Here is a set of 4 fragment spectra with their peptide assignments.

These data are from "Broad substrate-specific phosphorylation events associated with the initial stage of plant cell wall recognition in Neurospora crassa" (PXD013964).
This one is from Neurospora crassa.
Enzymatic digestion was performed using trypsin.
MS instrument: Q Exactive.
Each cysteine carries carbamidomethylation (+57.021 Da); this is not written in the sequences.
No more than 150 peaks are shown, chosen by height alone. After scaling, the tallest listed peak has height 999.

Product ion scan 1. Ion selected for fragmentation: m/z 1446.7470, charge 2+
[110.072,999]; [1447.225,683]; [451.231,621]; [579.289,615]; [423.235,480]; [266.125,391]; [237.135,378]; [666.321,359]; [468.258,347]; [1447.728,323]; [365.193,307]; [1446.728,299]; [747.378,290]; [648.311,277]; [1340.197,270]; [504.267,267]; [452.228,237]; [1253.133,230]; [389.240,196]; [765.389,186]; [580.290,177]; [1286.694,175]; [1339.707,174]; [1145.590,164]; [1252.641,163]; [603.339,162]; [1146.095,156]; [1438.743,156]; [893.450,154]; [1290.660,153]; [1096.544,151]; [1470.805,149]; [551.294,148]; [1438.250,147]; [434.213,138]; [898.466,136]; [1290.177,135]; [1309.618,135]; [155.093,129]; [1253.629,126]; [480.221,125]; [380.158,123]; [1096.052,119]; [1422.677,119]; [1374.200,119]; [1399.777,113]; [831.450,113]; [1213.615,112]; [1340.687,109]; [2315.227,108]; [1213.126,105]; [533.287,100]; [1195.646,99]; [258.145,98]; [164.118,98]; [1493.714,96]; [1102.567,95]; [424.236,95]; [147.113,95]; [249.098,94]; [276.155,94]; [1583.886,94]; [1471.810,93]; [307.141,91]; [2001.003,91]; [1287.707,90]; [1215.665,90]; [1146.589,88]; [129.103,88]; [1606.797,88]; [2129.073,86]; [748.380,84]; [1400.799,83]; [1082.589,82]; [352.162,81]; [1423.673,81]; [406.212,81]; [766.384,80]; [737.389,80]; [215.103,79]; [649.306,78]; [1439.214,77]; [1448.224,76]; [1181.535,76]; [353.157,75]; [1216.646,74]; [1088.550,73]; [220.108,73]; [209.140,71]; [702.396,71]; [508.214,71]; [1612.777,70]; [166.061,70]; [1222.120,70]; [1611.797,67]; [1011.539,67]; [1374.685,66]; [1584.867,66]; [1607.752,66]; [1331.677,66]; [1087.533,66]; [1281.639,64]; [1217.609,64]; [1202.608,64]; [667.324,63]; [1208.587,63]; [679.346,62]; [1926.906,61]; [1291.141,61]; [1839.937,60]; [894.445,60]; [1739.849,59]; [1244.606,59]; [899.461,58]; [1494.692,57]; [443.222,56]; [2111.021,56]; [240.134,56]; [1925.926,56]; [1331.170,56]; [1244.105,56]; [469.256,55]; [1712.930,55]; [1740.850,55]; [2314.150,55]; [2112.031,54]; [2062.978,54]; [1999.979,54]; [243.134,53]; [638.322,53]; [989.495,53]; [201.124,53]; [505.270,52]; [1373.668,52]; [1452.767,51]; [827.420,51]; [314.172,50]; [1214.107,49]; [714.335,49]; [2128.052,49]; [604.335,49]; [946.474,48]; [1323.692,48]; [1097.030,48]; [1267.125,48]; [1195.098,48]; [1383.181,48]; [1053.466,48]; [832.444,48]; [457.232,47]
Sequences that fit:
1. VDVHQSVQCQQLALALRDEVVDLEK (confidence 99%)
Matched intensity: 65% | Measured neutral mass: 2891.479 Da | Order not shown by the fragments: V1-D2
Assignments: 110.072: imm. H, 129.103: y1-H2O, 147.113: y1, 209.140: internal-VH-CO, 215.103: b2, 237.135: internal-VH, 243.134: internal-LE, 258.145: y2-H2O, 266.125: internal-HQ, 276.155: y2, 314.172: b3, 352.162: internal-DVH, 353.157: internal-HQS, 365.193: internal-VHQ, 389.240: y3, 423.235: a4, 424.236: a4 13C, 443.222: internal-QSVQ, 451.231: b4, 452.228: internal-VHQS, 457.232: internal-VDLE, 480.221: internal-DVHQ, 504.267: y4, 505.270: y4 13C, 551.294: a5, 579.289: b5, 580.290: b5 13C, 603.339: y5, 638.322: a6, 648.311: b6-H2O, 649.306: b6-NH3, 666.321: b6, 667.324: b6 13C, 702.396: y6, 747.378: b7-H2O, 748.380: b7-H2O 13C, 765.389: b7, 831.450: y7, 893.450: b8, 946.474: y8, 1053.466: b9, 1087.533: b19-NH3^2, 1096.052: b19^2, 1096.544: b19^2 13C, 1102.567: y9, 1145.590: b20^2, 1146.095: b20^2 13C, 1146.589: b20^2 13C2, 1181.535: b10, 1195.098: b21^2, 1213.126: y21-NH3^2, 1215.665: y10, 1244.105: b22-NH3^2, 1244.606: b22-NH3^2 13C, 1252.641: b22^2, 1253.133: b22^2 13C, 1253.629: b22^2 13C2, 1281.639: y22-NH3^2, 1286.694: y11, 1287.707: y11 13C, 1290.177: y22^2, 1309.618: b11, 1331.170: y23-NH3^2, 1331.677: y23-NH3^2 13C, 1339.707: y23^2, 1340.197: y23^2 13C, 1340.687: y23^2 13C2, 1399.777: y12, 1422.677: b12, 1423.673: b12 13C, 1438.250: parent-NH3^2, 1438.743: parent-NH3^2 13C, 1470.805: y13, 1471.810: y13 13C, 1493.714: b13, 1583.886: y14, 1606.797: b14

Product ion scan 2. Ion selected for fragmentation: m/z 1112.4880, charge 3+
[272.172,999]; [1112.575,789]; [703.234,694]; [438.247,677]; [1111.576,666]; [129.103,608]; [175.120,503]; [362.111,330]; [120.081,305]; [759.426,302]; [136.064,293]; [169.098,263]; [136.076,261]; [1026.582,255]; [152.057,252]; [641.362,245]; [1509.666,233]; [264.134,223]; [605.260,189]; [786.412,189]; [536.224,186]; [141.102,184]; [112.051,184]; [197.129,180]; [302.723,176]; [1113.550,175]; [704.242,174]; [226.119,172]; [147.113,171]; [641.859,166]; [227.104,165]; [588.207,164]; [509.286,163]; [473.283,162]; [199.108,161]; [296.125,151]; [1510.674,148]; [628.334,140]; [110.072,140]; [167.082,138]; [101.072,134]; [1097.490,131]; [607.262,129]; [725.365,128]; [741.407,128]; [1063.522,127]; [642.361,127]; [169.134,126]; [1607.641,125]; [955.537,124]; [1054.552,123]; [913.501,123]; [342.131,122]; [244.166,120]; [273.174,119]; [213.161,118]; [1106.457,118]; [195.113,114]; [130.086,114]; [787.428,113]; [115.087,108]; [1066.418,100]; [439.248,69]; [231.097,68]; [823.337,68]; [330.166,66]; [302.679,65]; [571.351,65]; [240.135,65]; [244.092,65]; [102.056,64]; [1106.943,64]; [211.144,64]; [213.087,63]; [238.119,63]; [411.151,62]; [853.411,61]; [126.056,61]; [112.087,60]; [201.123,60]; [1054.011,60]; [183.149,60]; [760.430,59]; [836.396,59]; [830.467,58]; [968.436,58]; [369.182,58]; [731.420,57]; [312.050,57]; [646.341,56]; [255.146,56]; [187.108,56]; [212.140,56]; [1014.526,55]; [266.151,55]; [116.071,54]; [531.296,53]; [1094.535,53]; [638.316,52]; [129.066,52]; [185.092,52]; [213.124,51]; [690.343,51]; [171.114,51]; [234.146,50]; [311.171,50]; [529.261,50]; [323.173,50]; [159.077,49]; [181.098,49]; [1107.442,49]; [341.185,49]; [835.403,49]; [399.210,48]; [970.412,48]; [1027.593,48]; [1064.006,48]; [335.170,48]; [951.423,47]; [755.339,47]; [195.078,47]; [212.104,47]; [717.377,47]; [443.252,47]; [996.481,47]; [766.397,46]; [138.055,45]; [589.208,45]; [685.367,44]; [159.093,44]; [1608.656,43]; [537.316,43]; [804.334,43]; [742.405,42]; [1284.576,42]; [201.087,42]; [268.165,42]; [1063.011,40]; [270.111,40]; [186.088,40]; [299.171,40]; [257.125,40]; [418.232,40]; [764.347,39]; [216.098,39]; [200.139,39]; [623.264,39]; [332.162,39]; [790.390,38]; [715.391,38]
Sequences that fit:
1. STKTEVLPVAPPS(ph)PEDPEWEDQSEAPS(ph)PR (confidence 99%)
Matched intensity: 38% | Measured neutral mass: 3334.442 Da | Order not shown by the fragments: S1-K3, E5-V6, P8-A10, P11-D16, P17-E20, D21-Q22, S23-E24, P26-S27
Assignments: 101.072: imm. Q, 102.056: imm. E, 112.087: imm. R-NH3, 159.093: b3^2, 175.120: y1, 255.146: y2-NH3, 266.151: internal-APP, 268.165: internal-PVA, 272.172: y2, 273.174: y2 13C, 299.171: b3-H2O, 330.166: internal-TEV, 342.131: internal-PED, 362.111: internal-PPS(ph), 418.232: b4, 438.247: y4-H3PO4, 439.248: y4-H3PO4 13C, 443.252: internal-TEVL, 509.286: y5-H3PO4, 529.261: b5-H2O, 536.224: y4, 588.207: internal-PPS(ph)PE, 589.208: internal-PPS(ph)PE 13C, 607.262: y5, 628.334: b6-H2O, 646.341: b6, 703.234: internal-PPS(ph)PED, 704.242: internal-PPS(ph)PED 13C, 725.365: y7-H3PO4, 755.339: y13-H3PO4^2, 759.426: b7, 760.430: b7 13C, 823.337: y7, 853.411: y8-H3PO4, 968.436: y9-H3PO4, 1026.582: b10, 1027.593: b10 13C, 1066.418: y9, 1097.490: y10-H3PO4, 1106.457: y19-H3PO4^2, 1509.666: y13-H3PO4, 1510.674: y13-H3PO4 13C, 1607.641: y13, 1608.656: y13 13C

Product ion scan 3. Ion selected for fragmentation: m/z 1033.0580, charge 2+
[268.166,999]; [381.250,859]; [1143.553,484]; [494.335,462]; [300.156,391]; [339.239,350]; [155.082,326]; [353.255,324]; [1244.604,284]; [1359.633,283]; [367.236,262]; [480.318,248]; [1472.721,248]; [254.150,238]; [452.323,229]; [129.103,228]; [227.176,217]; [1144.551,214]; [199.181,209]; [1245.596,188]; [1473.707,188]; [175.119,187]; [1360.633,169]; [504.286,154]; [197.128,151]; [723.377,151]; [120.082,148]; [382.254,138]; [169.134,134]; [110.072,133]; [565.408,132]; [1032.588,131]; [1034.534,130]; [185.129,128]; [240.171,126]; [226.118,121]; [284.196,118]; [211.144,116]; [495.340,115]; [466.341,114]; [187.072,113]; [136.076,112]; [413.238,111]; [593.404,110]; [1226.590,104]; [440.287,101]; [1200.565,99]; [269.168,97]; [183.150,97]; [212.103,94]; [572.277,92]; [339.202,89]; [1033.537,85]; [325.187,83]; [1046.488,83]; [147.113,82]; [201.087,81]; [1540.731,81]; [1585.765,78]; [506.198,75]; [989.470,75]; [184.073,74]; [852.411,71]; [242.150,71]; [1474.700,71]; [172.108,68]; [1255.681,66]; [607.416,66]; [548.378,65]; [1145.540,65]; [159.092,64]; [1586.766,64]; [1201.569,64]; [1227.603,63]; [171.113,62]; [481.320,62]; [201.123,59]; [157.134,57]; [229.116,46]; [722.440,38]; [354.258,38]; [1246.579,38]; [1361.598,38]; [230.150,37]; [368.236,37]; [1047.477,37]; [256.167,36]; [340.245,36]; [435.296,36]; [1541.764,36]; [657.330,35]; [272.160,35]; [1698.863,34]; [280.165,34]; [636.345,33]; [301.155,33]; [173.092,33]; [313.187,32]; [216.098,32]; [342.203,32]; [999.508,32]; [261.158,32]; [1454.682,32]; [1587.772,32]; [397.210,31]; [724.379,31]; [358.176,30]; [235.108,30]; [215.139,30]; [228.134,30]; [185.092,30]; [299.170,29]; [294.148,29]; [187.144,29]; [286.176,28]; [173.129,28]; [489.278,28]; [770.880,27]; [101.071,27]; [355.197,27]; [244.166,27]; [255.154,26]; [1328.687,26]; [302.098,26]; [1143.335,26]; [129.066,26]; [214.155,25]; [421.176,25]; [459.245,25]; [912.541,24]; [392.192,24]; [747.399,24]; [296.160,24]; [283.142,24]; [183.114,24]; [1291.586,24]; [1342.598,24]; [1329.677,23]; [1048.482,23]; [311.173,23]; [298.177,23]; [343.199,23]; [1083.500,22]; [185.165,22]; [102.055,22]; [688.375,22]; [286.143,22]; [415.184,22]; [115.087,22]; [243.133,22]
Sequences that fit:
1. VPGLLIIDTPGHESFSNLR (confidence 99%)
Matched intensity: 53% | Measured neutral mass: 2064.101 Da | Order not shown by the fragments: V1-P2, S16-L18
Assignments: 102.055: imm. E, 110.072: imm. H, 120.082: imm. F, 169.134: a2, 175.119: y1, 197.128: b2, 254.150: b3, 255.154: b3 13C, 268.166: internal-PGL, 269.168: internal-PGL 13C, 284.196: internal-GLL, 339.239: a4, 340.245: a4 13C, 342.203: internal-IID, 367.236: b4, 368.236: b4 13C, 381.250: internal-PGLL, 382.254: internal-PGLL 13C, 452.323: a5, 480.318: b5, 481.320: b5 13C, 489.278: y4, 494.335: internal-PGLLI, 495.340: internal-PGLLI 13C, 565.408: a6, 572.277: y10^2, 593.404: b6, 607.416: internal-PGLLII, 636.345: y5, 723.377: y6, 724.379: y6 13C, 852.411: y7, 989.470: y8, 1046.488: y9, 1143.553: y10, 1144.551: y10 13C, 1226.590: y11-H2O, 1227.603: y11-H2O 13C, 1244.604: y11, 1342.598: y12-NH3, 1359.633: y12, 1360.633: y12 13C, 1454.682: y13-H2O, 1472.721: y13, 1698.863: y15

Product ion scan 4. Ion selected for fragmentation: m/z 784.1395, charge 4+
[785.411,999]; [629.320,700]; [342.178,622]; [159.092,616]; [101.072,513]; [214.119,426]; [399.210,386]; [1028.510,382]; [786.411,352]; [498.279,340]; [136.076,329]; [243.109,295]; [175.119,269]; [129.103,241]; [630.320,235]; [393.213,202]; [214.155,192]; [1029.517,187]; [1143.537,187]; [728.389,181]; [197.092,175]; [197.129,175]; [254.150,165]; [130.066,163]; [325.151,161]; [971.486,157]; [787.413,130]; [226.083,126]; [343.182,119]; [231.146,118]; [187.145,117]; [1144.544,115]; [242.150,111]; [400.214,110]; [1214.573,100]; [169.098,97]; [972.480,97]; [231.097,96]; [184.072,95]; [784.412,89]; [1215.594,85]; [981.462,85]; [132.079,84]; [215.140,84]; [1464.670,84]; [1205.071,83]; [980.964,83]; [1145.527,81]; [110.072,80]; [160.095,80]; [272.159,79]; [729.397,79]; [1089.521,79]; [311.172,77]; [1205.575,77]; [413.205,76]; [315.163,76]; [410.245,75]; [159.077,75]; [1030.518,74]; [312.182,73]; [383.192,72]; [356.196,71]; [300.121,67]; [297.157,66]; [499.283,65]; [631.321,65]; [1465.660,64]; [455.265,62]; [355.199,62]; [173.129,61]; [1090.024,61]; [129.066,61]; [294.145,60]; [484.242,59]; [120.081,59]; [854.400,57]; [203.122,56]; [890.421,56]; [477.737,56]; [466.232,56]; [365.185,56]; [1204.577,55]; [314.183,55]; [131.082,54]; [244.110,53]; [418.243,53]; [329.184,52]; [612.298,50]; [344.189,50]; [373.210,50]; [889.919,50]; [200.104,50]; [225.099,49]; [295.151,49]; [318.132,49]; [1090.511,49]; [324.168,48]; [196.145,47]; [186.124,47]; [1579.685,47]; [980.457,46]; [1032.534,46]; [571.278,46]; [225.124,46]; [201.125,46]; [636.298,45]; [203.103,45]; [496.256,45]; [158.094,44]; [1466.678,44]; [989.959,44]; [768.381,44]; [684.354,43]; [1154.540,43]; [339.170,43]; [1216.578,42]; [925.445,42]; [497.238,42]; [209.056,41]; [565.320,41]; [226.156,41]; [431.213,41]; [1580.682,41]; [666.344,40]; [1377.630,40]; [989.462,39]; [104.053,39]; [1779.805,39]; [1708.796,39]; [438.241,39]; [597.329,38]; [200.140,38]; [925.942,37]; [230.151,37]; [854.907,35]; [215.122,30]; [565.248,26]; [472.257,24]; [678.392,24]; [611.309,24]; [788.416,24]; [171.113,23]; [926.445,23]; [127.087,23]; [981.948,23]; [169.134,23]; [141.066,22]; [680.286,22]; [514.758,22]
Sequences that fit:
1. VNQIGTLTESIQAAKDSYADGWGVMVSHR (confidence 99%)
Matched intensity: 70% | Measured neutral mass: 3132.529 Da | Order not shown by the fragments: V1-N2, G5-L7, T8-E9, S10-I11
Assignments: 101.072: imm. Q, 104.053: imm. M, 110.072: imm. H, 131.082: internal-GT-CO, 136.076: imm. Y, 141.066: internal-GT-H2O, 158.094: y1-NH3, 159.077: internal-GT, 159.092: imm. W, 160.095: imm. W 13C, 171.113: internal-IG, 173.129: internal-SI-CO, 175.119: y1, 186.124: a2, 187.145: internal-TL-CO, 197.092: b2-NH3, 197.129: internal-TL-H2O, 200.104: internal-QA, 200.140: internal-AK, 201.125: internal-SI, 203.103: internal-TE-CO, 214.119: b2, 214.155: internal-QI-CO, 215.122: b2 13C, 215.140: internal-TL, 225.099: internal-SH, 231.097: internal-TE, 242.150: internal-QI, 243.109: internal-NQ, 244.110: internal-GW, 254.150: internal-IGT-H2O, 272.159: internal-IGT, 300.121: internal-TES-H2O, 311.172: internal-SIQ-H2O, 312.182: y2, 314.183: a3, 315.163: y5^2, 318.132: internal-TES, 324.168: b3-H2O, 325.151: b3-NH3, 329.184: internal-SIQ, 342.178: b3, 343.182: b3 13C, 344.189: b3 13C2, 356.196: internal-NQI, 373.210: internal-GTLT, 393.213: y7^2, 399.210: y3, 400.214: y3 13C, 431.213: internal-LTES, 455.265: b4, 477.737: y8-NH3^2, 498.279: y4, 499.283: y4 13C, 514.758: y9^2, 611.309: y5-H2O, 612.298: y5-NH3, 629.320: y5, 630.320: y5 13C, 631.321: y5 13C2, 728.389: y6, 729.397: y6 13C, 768.381: y7-NH3, 854.400: y15^2, 854.907: y15^2 13C, 889.919: y16^2, 890.421: y16^2 13C, 925.445: y17^2, 925.942: y17^2 13C, 926.445: y17^2 13C2, 971.486: y8, 980.457: y18-H2O^2, 980.964: y18-H2O^2 13C, 981.462: y18-H2O^2 13C2, 989.462: y18^2, 989.959: y18^2 13C, 1028.510: y9, 1029.517: y9 13C, 1030.518: y9 13C2, 1089.521: y20^2, 1090.024: y20^2 13C, 1143.537: y10, 1144.544: y10 13C, 1145.527: y21-NH3^2, 1204.577: y22^2, 1205.071: y22^2 13C, 1205.575: y22^2 13C2, 1214.573: y11, 1377.630: y12, 1464.670: y13, 1579.685: y14, 1580.682: y14 13C